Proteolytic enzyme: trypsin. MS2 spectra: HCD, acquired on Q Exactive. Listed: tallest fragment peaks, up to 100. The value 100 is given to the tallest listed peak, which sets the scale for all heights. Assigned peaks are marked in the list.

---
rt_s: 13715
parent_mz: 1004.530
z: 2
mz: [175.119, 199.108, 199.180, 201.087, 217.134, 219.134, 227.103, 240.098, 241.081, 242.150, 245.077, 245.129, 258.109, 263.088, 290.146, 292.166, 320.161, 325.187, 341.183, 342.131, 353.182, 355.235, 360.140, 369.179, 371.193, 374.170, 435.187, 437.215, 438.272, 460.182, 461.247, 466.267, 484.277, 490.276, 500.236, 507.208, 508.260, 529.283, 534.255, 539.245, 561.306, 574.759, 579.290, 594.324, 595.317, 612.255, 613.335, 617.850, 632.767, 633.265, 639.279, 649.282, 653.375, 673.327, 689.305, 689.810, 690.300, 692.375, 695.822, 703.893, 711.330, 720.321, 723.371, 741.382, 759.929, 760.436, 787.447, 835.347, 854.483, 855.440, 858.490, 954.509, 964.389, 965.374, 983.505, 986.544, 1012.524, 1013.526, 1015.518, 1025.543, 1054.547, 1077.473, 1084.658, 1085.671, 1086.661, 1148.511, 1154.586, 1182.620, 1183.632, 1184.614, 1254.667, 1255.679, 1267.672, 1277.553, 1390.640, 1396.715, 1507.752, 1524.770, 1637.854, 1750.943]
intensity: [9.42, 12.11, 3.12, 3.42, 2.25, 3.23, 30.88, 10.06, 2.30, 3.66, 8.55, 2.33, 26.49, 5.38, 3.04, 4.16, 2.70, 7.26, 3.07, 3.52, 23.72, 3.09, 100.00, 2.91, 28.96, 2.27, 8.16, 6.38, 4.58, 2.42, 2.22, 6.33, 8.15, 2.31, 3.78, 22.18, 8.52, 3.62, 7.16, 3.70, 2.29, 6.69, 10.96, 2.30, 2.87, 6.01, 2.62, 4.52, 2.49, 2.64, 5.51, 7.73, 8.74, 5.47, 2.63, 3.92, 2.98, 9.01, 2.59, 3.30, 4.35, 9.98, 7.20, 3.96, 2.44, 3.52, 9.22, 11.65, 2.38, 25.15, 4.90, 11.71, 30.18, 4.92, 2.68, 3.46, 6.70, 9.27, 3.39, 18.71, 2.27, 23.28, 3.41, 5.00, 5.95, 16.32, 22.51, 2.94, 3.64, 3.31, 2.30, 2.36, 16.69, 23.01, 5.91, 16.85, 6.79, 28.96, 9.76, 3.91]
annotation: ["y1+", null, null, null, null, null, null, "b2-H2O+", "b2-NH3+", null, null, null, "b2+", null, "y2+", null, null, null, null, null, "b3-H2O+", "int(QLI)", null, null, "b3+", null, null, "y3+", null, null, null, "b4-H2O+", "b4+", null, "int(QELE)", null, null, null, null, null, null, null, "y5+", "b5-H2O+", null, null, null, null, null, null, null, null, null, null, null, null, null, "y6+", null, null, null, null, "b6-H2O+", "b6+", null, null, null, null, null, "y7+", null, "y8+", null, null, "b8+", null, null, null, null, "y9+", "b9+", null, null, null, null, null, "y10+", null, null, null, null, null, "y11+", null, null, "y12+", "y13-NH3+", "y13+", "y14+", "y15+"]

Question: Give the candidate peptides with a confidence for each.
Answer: EQLIQELEAVYLAAFDR - 0.99

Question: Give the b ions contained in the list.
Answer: b2, b3, b4, b6, b8 and b9.

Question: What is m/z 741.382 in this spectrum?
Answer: The peak at m/z 741.382 is b6+: the first 6 residues (EQLIQE), charge 1+.

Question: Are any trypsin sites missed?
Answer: Zero missed sites.